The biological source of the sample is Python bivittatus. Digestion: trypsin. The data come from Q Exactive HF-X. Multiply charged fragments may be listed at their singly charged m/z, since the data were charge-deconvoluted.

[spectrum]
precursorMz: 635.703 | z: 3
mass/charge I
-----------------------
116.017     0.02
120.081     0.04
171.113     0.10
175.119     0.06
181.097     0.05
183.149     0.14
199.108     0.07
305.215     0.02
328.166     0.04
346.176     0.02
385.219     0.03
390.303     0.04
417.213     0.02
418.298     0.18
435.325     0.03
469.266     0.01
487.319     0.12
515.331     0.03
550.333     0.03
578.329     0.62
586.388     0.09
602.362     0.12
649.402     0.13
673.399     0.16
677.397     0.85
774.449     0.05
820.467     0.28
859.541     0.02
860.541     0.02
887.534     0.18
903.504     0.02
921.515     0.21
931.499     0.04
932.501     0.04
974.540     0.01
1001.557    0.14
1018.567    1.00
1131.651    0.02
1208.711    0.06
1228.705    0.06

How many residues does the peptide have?
It contains 14 residues.

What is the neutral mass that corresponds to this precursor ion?
1904.087 Da, which is the difference m/z − 1.00728 multiplied by 3.

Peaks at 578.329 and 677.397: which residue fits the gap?
The interval measures 99.068 and matches valine (V), residue mass 99.068.

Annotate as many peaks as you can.
175.12 = y(1) | 515.33 = y(4) | 602.36 = y(5) | 673.40 = y(6) | 820.47 = y(7) | 921.52 = y(8) | 1018.57 = y(9) | 1131.65 = y(10) | 1228.71 = y(11) | 418.30 = b(1) | 578.33 = b(2) | 677.40 = b(3) | 774.45 = b(4) | 887.53 = b(5) | 385.22 = y(3)-NH3 | 903.50 = y(8)-H2O | 390.30 = a(1) | 550.33 = a(2) | 649.40 = a(3) | 859.54 = a(5) | 171.11 = internal PT-CO | 181.10 = internal PT-H2O | 199.11 = internal PT | 328.17 = internal PTF-H2O | 346.18 = internal PTF | 417.21 = internal PTFA | 120.08 = Imm-F | 305.22 = whole tag | 860.54 = a(5) iso1

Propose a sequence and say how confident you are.
(+304.21)-IC(+57.02)VPIPTFASLNLR
Reliability: 0.99

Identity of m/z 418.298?
Peak at m/z 418.298, assigned b(1): the first residue (I), charge 1+.

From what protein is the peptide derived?
Vimentin (VIM, A0A9F2NGZ5), residues 402 to 415.